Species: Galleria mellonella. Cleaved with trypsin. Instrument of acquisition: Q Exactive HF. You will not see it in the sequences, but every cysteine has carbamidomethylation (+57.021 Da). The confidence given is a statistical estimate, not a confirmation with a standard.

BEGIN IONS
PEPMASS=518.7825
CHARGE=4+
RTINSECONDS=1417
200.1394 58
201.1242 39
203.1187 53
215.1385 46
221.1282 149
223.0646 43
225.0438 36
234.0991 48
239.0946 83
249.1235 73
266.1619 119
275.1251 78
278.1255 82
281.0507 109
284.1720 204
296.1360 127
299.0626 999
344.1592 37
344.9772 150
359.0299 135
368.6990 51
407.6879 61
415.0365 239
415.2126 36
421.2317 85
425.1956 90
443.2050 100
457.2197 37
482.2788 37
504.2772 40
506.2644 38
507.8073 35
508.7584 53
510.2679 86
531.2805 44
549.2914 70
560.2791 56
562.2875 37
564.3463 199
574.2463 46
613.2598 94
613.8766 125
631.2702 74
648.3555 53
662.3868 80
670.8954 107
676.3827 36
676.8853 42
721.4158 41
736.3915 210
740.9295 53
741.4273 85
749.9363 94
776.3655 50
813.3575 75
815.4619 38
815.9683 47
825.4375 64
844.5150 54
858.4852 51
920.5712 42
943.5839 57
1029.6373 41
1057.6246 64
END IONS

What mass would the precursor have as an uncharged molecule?
The calculation (m/z − 1.00728) × 4 returns 2071.101 Da.

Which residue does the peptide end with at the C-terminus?
Lysine, i.e. K.

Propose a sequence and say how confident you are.
1) GHTFMGTNVLRPLVQHHK - confident

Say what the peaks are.
284.1720 [y2+], 421.2317 [y3+], 549.2914 [y4+], 648.3555 [y5+], 858.4852 [y7+], 507.8073 [y8++], 564.3463 [y9++], 613.8766 [y10++], 670.8954 [y11++], 721.4158 [y12++], 749.9363 [y13++], 815.4619 [y14++], 296.1360 [b3+], 443.2050 [b4+], 574.2463 [b5+], 631.2702 [b6+], 266.1619 [y2-H2O+], 531.2805 [y4-H2O+], 662.3868 [y11-NH3++], 740.9295 [y13-H2O++], 741.4273 [y13-NH3++], 278.1255 [b3-H2O+], 425.1956 [b4-H2O+], 613.2598 [b6-H2O+], 415.2126 [a4+], 815.9683 [y14++ isotope]

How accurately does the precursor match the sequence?
Theoretical m/z = 518.7797, thus error = +5.4 ppm.

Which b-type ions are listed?
b3, b4, b5 and b6.